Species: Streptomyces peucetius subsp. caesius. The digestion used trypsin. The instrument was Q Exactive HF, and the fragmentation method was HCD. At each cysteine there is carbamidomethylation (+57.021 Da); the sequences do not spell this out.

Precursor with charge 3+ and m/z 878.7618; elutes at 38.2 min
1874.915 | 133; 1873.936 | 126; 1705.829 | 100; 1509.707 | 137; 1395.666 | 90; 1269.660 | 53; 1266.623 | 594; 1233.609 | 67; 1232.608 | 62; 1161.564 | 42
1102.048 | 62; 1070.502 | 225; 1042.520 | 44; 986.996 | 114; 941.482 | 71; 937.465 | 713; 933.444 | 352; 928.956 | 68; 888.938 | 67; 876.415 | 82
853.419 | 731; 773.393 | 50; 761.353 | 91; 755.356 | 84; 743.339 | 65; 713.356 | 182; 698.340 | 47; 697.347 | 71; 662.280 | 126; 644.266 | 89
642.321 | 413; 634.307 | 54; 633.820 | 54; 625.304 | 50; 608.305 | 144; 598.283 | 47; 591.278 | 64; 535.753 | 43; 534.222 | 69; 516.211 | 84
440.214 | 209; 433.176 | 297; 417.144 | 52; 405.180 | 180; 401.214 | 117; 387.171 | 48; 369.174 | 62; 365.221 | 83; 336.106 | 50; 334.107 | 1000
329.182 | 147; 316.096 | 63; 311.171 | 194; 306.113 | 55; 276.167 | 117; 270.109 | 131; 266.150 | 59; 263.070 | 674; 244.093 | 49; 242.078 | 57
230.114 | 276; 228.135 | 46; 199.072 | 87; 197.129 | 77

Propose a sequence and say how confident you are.
M(ox)DAVTQVPAPVNEPVHGYAPGSPER, 0.99

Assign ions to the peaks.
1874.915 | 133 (none); 1873.936 | 126 (y18); 1705.829 | 100 (y16); 1509.707 | 137 (y14); 1395.666 | 90 (y13); 1269.660 | 53 (none); 1266.623 | 594 (y12); 1233.609 | 67 (none); 1232.608 | 62 (none); 1161.564 | 42 (none)
1102.048 | 62 (none); 1070.502 | 225 (y10); 1042.520 | 44 (y20-NH3++); 986.996 | 114 (y19++); 941.482 | 71 (none); 937.465 | 713 (y18++); 933.444 | 352 (y9); 928.956 | 68 (y18-NH3++); 888.938 | 67 (y17++); 876.415 | 82 (y8)
853.419 | 731 (y16++); 773.393 | 50 (none); 761.353 | 91 (b7); 755.356 | 84 (y14++); 743.339 | 65 (b7-H2O); 713.356 | 182 (y7); 698.340 | 47 (y13++); 697.347 | 71 (b7-CH4SO); 662.280 | 126 (b6); 644.266 | 89 (b6-H2O)
642.321 | 413 (y6); 634.307 | 54 (none); 633.820 | 54 (y12++); 625.304 | 50 (none); 608.305 | 144 (internal PAPVNE); 598.283 | 47 (b6-CH4SO); 591.278 | 64 (none); 535.753 | 43 (y10++); 534.222 | 69 (b5); 516.211 | 84 (b5-H2O)
440.214 | 209 (internal PVNE); 433.176 | 297 (b4); 417.144 | 52 (none); 405.180 | 180 (a4); 401.214 | 117 (y3); 387.171 | 48 (none); 369.174 | 62 (b4-CH4SO); 365.221 | 83 (internal VPAP); 336.106 | 50 (none); 334.107 | 1000 (b3)
329.182 | 147 (internal VTQ); 316.096 | 63 (b3-H2O); 311.171 | 194 (internal PVN); 306.113 | 55 (a3); 276.167 | 117 (none); 270.109 | 131 (b3-CH4SO); 266.150 | 59 (internal PAP); 263.070 | 674 (b2); 244.093 | 49 (internal NE); 242.078 | 57 (none)
230.114 | 276 (internal TQ); 228.135 | 46 (internal QV); 199.072 | 87 (b2-CH4SO); 197.129 | 77 (internal VP)